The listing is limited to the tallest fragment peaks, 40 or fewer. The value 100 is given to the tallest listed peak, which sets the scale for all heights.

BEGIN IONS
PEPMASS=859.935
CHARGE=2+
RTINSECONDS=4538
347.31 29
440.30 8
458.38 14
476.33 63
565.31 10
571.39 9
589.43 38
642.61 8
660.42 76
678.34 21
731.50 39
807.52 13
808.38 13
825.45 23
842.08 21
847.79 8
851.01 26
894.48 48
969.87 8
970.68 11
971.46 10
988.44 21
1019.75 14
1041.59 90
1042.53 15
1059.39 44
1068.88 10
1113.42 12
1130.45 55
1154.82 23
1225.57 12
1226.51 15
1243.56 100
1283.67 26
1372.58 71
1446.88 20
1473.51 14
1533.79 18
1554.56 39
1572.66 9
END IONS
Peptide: NASYEIFYAALETVK 0.99
PTMs: none
Molecular formula: C80H119N17O25
Calculated mass: 1717.8563 Da
Intensity explained: 86%
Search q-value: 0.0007
Precursor neutral mass: 1717.855 Da
Order not fixed by the main ion series: N1-A2, T13-V14
Explained peaks: 347.31 (y3+), 476.33 (y4+), 589.43 (y5+), 660.42 (y6+), 731.50 (y7+), 894.48 (y8+), 1041.59 (y9+), 1154.82 (y10+), 1283.67 (y11+), 642.61 (y11++), 1446.88 (y12+), 1533.79 (y13+), 565.31 (b5+), 678.34 (b6+), 825.45 (b7+), 988.44 (b8+), 1059.39 (b9+), 1130.45 (b10+), 1243.56 (b11+), 1372.58 (b12+), 1572.66 (b14+), 458.38 (y4-H2O+), 571.39 (y5-H2O+), 807.52 (b7-H2O+), 1113.42 (b10-NH3+), 1225.57 (b11-H2O+), 1226.51 (b11-NH3+), 851.01 (precursor-H2O++), 1042.53 (y9+ iso1)

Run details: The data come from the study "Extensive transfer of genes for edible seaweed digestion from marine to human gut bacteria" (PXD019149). This sample is of Bacteroides thetaiotaomicron origin. Enzyme: trypsin. Data were collected with CID fragmentation on LTQ Orbitrap Classic. MS2 resolution: low (0.5 m/z tolerance).